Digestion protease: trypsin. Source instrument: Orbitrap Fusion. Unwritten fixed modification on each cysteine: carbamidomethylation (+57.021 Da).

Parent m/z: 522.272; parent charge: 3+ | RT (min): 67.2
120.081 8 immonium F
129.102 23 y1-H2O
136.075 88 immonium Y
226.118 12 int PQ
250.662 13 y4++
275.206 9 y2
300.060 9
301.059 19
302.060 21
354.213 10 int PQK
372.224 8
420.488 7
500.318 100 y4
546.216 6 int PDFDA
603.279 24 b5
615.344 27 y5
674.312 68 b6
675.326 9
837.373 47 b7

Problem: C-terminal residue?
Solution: Lysine, K.

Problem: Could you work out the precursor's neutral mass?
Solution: The m/z less the proton mass (1.00728), all multiplied by 3, is 1563.794 Da.

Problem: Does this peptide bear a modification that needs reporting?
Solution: No, none to report.

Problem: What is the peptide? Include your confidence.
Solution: {"KPDFDAYIDPQKK": 0.99}

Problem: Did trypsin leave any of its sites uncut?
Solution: Missed cleavage count: 1; located after K12.

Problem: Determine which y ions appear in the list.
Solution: y2, y4 and y5.

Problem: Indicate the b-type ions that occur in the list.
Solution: b5, b6 and b7.